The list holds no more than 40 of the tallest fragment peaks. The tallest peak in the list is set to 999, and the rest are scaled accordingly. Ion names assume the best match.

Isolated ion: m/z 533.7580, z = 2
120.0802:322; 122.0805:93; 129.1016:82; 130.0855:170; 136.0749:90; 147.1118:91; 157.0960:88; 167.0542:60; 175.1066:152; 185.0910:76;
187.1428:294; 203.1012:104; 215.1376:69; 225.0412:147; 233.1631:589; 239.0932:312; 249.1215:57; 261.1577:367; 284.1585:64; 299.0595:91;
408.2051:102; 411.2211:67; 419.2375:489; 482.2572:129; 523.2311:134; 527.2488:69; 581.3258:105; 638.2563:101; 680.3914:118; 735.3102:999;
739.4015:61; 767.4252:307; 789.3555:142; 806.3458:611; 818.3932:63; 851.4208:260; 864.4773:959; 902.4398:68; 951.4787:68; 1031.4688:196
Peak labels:
imm. F: 120.0802
y1-H2O: 129.1016
y1-NH3: 130.0855
y1: 147.1118
a2: 233.1631
b2: 261.1577
y4: 408.2051
y5: 523.2311
y6: 638.2563
y7: 735.3102
y8: 806.3458
Call: FLAPDDSSSK
Match confidence: 0.99
Calculated mass: 1065.4979 Da
Intensity explained: 43%
Cleavages seen: 6 of 9
Order not fixed by the main ion series: F1-L2

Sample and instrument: The specimen is from Arabidopsis thaliana. Experimental condition: strain: Col-0; extract: anti-YFP co-immunoprecipitate. Protease: trypsin. Which instrument? Q Exactive. The peak lists were processed by MaxQuant, which moves fragments of known charge to their 1+ m/z.